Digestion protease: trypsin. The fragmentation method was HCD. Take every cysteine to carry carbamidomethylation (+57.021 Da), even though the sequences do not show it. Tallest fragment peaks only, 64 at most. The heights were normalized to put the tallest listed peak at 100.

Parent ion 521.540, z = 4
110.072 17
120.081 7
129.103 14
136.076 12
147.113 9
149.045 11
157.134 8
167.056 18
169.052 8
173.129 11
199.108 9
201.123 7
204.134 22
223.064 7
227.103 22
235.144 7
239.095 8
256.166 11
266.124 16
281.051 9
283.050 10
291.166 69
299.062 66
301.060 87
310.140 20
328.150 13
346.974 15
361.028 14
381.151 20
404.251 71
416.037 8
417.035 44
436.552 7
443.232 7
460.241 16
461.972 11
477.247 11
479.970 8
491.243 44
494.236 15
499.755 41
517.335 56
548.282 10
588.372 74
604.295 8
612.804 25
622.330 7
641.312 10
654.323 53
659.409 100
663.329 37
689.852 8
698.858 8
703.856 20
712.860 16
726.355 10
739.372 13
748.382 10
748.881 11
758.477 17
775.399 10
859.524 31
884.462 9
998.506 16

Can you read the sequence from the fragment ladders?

Precursor m/z 521.540 at 4+ works out to 2082.131 Da neutral mass.

Stepping through the y ions from the C-terminus, beginning from water plus a proton (19.018):
y1 147.113: +128.095 = K
y2 204.134: +57.021 = G
y3 291.166: +87.032 = S
y4 404.251: +113.085 = L/I
y5 517.335: +113.084 = L/I
y6 588.372: +71.037 = A
y7 659.409: +71.037 = A
y8 758.477: +99.068 = V
y9 859.524: +101.047 = T
Remaining mass between the last y ion and MH+: 1223.61 = a gap, left open

b series, reading in from the N-terminus, initial value a proton (1.007):
b2 266.124: +265.117 = a mass that would fit H + Q
b3 381.151: +115.027 = D
b4 494.236: +113.085 = L/I
b5 622.330: +128.094 = K
b7 884.462: +262.132 = a mass that would fit V + Y
b8 998.506: +114.044 = N

Across the two ladders, b 998.506 to the complement of y 859.524: 226.12 = a gap, left open

Combined: [gap 265.117]DLK[gap 262.132]N[gap 226.12]TVAALLSGK. These steps give only the mass of each gap. L = Leu or Ile.

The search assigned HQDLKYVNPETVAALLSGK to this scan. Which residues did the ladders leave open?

265.117 = HQ (calculated 265.117)
262.132 = YV (calculated 262.132)
226.12 = PE (calculated 226.095)
Total: 2082.111 Da calculated, 2082.131 Da from the precursor.

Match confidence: fairly confident, 90%
Interpreted peaks:
- 147.113: y1
- 204.134: y2
- 291.166: y3
- 404.251: y4
- 517.335: y5
- 588.372: y6
- 659.409: y7
- 758.477: y8
- 859.524: y9
- 266.124: b2
- 381.151: b3
- 494.236: b4
- 622.330: b5
- 884.462: b7
- 998.506: b8
- 499.755: b8²⁺
- 548.282: b9²⁺
- 612.804: b10²⁺
- 663.329: b11²⁺
- 712.860: b12²⁺
- 748.382: b13²⁺
- 129.103: y1-H2O
- 491.243: b8-NH3²⁺
- 604.295: b10-NH3²⁺
- 654.323: b11-H2O²⁺
- 703.856: b12-H2O²⁺
- 739.372: b13-H2O²⁺
- 173.129: TV-CO internal
- 199.108: PE-CO internal
- 201.123: TV internal
- 227.103: PE internal
- 256.166: AAL internal
- 310.140: PET-H2O internal
- 328.150: PET internal
- 110.072: immonium H
- 136.076: immonium Y
- 748.881: b13²⁺+i